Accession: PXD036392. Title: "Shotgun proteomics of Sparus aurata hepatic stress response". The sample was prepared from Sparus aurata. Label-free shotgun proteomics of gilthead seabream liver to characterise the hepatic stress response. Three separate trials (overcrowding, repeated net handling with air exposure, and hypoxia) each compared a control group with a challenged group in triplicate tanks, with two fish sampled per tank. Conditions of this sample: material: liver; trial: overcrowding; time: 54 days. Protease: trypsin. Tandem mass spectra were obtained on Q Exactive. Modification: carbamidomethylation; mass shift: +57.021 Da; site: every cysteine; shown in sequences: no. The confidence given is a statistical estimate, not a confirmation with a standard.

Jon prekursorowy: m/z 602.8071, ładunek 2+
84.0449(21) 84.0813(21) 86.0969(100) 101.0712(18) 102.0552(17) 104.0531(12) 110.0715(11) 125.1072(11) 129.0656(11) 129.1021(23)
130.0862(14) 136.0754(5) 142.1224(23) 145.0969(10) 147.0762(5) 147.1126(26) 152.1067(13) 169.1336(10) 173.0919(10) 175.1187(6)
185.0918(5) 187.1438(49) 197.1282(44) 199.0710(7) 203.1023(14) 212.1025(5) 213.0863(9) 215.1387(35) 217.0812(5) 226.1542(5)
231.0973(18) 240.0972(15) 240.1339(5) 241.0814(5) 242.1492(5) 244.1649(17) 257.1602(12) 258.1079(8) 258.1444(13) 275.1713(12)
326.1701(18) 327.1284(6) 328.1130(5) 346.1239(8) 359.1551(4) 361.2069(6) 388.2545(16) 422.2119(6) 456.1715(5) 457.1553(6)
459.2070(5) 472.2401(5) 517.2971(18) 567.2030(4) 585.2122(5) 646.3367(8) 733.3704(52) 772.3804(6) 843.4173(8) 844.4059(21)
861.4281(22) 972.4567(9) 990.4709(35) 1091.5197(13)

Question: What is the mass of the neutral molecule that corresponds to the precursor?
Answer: First m/z − 1.00728, then × 2: 1203.600 Da.

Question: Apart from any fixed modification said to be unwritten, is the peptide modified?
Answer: No, none.

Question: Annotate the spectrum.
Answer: [(147.11, "y1 +K"), (275.17, "y2 +Q"), (388.25, "y3 +L"), (517.30, "y4 +E"), (646.34, "y5 +E"), (733.37, "y6 +S"), (861.43, "y7 +Q"), (990.47, "y8 +E"), (1091.52, "y9 +T"), (215.14, "b2 +LT"), (472.24, "b4 +EQ"), (129.10, "y1-H2O"), (130.09, "y1-NH3"), (257.16, "y2-H2O"), (258.14, "y2-NH3"), (843.42, "y7-H2O"), (844.41, "y7-NH3"), (422.21, "y7-H2O²⁺"), (972.46, "y8-H2O"), (197.13, "b2-H2O"), (326.17, "b3-H2O"), (187.14, "a2"), (199.07, "int SE-H2O"), (203.10, "int TE-CO"), (213.09, "int TE-H2O"), (217.08, "int SE"), (231.10, "int TE"), (240.10, "int EQ-H2O"), (242.15, "int LQ"), (258.11, "int EQ"), (328.11, "int SEE-H2O"), (346.12, "int SEE"), (359.16, "int TEQ"), (459.21, "int SEEL"), (84.04, "imm(E-H2O)"), (84.08, "imm(K-NH3)"), (86.10, "imm(L/I)"), (101.07, "imm(Q)"), (102.06, "imm(E)")]

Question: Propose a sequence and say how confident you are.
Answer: LTEQSEELQK - 0.99